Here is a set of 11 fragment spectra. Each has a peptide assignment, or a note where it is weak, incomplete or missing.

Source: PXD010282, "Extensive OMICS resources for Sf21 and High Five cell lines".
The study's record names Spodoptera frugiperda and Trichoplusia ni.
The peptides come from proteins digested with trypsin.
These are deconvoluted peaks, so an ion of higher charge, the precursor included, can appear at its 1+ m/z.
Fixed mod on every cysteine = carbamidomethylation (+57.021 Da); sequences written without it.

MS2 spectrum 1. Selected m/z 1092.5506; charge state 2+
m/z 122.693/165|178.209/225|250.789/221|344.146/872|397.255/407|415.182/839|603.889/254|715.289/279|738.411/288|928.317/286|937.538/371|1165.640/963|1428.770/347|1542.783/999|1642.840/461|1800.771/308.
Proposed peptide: DDIAQVDYVDLAQNQVHLK
Certainty: probable
Backbone bonds with an ion: 6 of 18
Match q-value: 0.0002
Observed mass: 2183.087 Da
Fragment ions:
y3: 397.26
y8: 937.54
y10: 1165.64
y13: 1542.78
b3: 344.15
b4: 415.18

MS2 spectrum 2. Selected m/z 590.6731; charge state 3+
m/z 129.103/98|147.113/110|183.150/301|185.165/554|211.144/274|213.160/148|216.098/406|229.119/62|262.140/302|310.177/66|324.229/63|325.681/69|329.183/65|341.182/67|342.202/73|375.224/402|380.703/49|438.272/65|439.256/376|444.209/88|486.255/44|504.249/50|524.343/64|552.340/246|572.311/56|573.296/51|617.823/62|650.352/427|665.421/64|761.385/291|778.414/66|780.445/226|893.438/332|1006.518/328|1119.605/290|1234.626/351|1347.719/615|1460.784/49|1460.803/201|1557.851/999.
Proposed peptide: LVPLIDILDQPDKYK
Certainty: confident
Backbone bonds with an ion: 12 of 14
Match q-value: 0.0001
Observed mass: 1768.997 Da
Fragment ions:
y1: 147.11
y2: 310.18
y3: 438.27
y5: 650.35
y5²⁺: 325.68
y6: 778.41
y7: 893.44
y8: 1006.52
y9: 1119.61
y10: 1234.63
y10²⁺: 617.82
y11: 1347.72
y12: 1460.80
y13: 1557.85
b2: 213.16
y1-H2O: 129.10
y6-NH3: 761.39
y6-H2O²⁺: 380.70
a2: 185.17
internal PL-CO: 183.15
internal PL: 211.14
internal ID: 229.12
internal PLI: 324.23
internal PDK: 341.18
internal LID: 342.20
internal PLID: 439.26
internal PDKY: 504.25
internal PLIDI: 552.34
internal PLIDIL: 665.42

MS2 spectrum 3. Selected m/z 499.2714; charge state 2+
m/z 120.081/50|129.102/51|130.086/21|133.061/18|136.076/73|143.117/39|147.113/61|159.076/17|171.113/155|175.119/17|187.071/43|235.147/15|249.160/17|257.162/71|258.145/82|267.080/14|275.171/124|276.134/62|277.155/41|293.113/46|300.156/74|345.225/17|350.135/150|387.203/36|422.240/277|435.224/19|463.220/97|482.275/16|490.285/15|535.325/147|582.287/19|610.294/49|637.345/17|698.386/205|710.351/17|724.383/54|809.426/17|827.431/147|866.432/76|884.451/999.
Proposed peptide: IGEYLFQK
Certainty: confident
Backbone bonds with an ion: 7 of 7
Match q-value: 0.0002
Observed mass: 996.528 Da
Fragment ions:
y1: 147.11
y2: 275.17
y3: 422.24
y4: 535.33
y5: 698.39
y6: 827.43
y7: 884.45
b2: 171.11
b3: 300.16
b4: 463.22
y1-H2O: 129.10
y1-NH3: 130.09
y2-H2O: 257.16
y2-NH3: 258.15
y6-H2O: 809.43
a2: 143.12
a4: 435.22
internal GE-CO: 159.08
internal GE: 187.07
internal YL-CO: 249.16
internal FQ: 276.13
internal YL: 277.16
internal EY: 293.11
internal GEY: 350.14
F immonium: 120.08
Y immonium: 136.08

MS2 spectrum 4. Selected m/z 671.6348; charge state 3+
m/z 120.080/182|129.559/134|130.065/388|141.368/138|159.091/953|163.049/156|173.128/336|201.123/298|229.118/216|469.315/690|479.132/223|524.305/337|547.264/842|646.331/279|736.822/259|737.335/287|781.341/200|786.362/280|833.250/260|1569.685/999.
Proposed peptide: GASIDPHIDDCWVWGER
Certainty: probable
Backbone bonds with an ion: 4 of 16
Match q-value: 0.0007
From protein: Alpha-ketoglutarate-dependent dioxygenase alkB homolog 4 (LOC113504475, A0A7E5WPD9)
Observed mass: 2011.883 Da
Fragment ions:
y4: 547.26
y5: 646.33
y11²⁺: 736.82
y12: 1569.69
internal SI-CO: 173.13
internal SI: 201.12
internal ID: 229.12
W immonium: 159.09

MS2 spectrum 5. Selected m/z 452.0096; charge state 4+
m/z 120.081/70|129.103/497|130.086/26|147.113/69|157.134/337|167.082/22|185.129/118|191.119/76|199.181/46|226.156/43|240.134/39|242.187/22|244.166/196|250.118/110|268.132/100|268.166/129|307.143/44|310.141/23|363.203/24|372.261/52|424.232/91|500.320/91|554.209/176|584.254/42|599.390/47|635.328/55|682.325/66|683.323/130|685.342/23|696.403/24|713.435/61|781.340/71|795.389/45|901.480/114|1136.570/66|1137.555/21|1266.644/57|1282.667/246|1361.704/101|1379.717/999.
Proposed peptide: ALIKPPDEDLNVQKPK
Certainty: confident
Backbone bonds with an ion: 9 of 15
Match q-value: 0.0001
From protein: PHD finger protein 12 (LOC113503121, A0A7E5WKU5)
Observed mass: 1804.009 Da
Fragment ions:
y1: 147.11
y2: 244.17
y3: 372.26
y4: 500.32
y5: 599.39
y6: 713.44
y11: 1282.67
y12: 1379.72
b2: 185.13
y1-H2O: 129.10
y1-NH3: 130.09
y2-H2O: 226.16
y6-NH3: 696.40
y12-H2O: 1361.70
b8-NH3²⁺: 424.23
a2: 157.13
internal IK: 242.19
internal PPD: 310.14
internal PPDED: 554.21

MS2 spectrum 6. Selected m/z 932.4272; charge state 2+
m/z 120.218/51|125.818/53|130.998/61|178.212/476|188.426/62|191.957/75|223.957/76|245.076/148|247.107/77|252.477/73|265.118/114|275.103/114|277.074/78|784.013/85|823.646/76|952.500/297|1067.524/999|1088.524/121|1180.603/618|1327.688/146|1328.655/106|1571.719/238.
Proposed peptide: EYDEFIDEFMTAVVR
Certainty: probable
Backbone bonds with an ion: 5 of 14
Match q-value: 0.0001
From protein: Malic enzyme (LOC113492630, A0A7E5VCH9)
Observed mass: 1862.840 Da
Fragment ions:
y8: 952.50
y9: 1067.52
y10: 1180.60
y11: 1327.69
y13: 1571.72
b2-H2O: 275.10
a2: 265.12
internal DE: 245.08

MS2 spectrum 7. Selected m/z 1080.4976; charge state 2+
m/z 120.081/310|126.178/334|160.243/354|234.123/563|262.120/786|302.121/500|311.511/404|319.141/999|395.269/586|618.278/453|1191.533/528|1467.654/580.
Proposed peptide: NFGFVQFEDESSAQEAINK
Certainty: possible
Observed mass: 2158.981 Da
Fragment ions:
y11: 1191.53
y13: 1467.65
b2: 262.12
b3: 319.14
a2: 234.12
F immonium: 120.08

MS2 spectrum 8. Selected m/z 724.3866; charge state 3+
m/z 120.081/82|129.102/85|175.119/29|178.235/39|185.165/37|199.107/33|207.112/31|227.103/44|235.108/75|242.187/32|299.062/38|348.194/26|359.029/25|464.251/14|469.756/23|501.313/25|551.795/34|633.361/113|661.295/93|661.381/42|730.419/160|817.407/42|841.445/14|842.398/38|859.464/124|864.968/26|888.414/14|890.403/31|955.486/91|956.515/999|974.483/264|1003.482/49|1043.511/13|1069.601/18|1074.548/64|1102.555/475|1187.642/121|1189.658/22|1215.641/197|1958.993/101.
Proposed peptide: VLDDNRELFIPETQQVVR
Certainty: confident
Backbone bonds with an ion: 10 of 17
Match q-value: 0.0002
From protein: Midasin (LOC113494871, A0A7E5VLK3)
Observed mass: 2170.138 Da
Fragment ions:
y1: 175.12
y4: 501.31
y6: 730.42
y7: 859.46
y8: 956.52
y9: 1069.60
y14²⁺: 864.97
y16: 1958.99
b7: 842.40
b8: 955.49
b9: 1102.56
b10: 1215.64
y7-H2O: 841.45
y8-H2O²⁺: 469.76
a2: 185.17
a10: 1187.64
internal PE-CO: 199.11
internal PE: 227.10
F immonium: 120.08

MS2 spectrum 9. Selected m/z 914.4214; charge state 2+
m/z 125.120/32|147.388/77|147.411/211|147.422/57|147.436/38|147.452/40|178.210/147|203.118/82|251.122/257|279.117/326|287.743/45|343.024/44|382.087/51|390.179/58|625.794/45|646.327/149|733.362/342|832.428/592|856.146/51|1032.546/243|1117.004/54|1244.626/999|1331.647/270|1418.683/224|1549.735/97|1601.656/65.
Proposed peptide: FMMSSPDTVVSGGGGGVSR
Certainty: probable
Backbone bonds with an ion: 8 of 18
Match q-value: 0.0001
From protein: Nonsense-mediated mRNA decay factor SMG8 (LOC113493428, A0A7E5VFZ6)
Observed mass: 1826.828 Da
Fragment ions:
y8: 646.33
y9: 733.36
y10: 832.43
y12: 1032.55
y14: 1244.63
y15: 1331.65
y16: 1418.68
y17: 1549.74
b2: 279.12
a2: 251.12

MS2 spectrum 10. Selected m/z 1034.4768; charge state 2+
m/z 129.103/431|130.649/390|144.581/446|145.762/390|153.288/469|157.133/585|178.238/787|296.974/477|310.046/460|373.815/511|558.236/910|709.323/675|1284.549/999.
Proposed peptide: ALEEDLLTEDMVSCDVTK
Certainty: possible
Observed mass: 2066.939 Da
Fragment ions:
y6: 709.32
y11: 1284.55
b5: 558.24
y1-H2O: 129.10
a2: 157.13

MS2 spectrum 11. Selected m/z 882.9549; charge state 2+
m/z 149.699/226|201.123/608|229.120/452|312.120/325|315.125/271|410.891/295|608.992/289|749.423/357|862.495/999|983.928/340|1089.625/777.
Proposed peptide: VEGDSSTNIIQLDFVK
Certainty: probable
Backbone bonds with an ion: 4 of 15
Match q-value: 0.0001
Observed mass: 1763.895 Da
Fragment ions:
y6: 749.42
y7: 862.50
y9: 1089.63
b2: 229.12
a2: 201.12